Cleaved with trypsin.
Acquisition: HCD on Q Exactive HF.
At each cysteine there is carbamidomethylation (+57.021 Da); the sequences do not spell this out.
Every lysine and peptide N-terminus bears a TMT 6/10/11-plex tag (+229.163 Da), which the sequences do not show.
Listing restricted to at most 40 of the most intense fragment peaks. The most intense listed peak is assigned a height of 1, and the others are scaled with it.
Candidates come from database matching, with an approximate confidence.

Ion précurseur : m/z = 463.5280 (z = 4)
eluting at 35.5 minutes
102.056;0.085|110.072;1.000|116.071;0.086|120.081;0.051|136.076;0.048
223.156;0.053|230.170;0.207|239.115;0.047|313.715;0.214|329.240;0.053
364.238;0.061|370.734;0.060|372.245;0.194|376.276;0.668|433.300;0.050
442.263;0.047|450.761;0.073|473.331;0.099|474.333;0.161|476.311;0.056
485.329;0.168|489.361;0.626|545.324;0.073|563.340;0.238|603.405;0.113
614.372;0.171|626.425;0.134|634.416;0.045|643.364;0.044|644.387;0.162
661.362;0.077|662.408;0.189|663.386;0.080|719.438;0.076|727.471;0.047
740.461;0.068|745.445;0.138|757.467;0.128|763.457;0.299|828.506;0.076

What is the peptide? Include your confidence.
AALEAQNALHNIK (confidence 0.99)

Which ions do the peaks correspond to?
102.056 is imm. E, 110.072 is imm. H, 230.170 is whole tag, 370.734 is y4^2, 372.245 is b2, 376.276 is y1, 485.329 is b3, 489.361 is y2, 603.405 is y3, 614.372 is b4, 740.461 is y4
Another precursor seems to contribute: VFSVTHIK [z=3] - 563.340 is b3, 662.408 is b4, 727.471 is y4, 763.457 is b5